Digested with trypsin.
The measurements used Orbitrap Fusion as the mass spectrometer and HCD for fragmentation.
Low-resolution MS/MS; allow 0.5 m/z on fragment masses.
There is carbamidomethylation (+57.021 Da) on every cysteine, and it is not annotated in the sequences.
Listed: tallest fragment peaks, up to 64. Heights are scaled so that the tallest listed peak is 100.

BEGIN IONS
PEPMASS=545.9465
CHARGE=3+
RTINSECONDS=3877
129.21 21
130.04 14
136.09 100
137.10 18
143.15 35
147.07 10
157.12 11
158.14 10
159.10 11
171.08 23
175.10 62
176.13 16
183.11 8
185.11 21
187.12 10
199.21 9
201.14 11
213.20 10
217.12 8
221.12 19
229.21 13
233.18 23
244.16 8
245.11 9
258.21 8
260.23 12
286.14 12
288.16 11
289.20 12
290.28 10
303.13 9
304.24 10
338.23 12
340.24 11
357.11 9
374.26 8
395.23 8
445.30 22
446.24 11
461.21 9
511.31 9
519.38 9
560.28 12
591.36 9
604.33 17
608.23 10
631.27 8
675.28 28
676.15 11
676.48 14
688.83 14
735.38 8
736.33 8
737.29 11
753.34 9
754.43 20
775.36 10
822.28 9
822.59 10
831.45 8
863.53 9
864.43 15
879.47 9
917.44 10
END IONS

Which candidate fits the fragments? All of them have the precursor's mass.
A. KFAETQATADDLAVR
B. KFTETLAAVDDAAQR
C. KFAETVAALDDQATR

B
The b and y ions that match come to 6 for A, 10 for B and 7 for C.

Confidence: 0.99
What each peak is: y1-H2O (157.12) | y1 (175.10) | b2-H2O (258.21) | y2 (303.13) | b5(2+) (304.24) | y3 (374.26) | y4 (445.30) | y5 (560.28) | y6 (675.28) | y6 13C (676.15) | y14(2+) (754.43)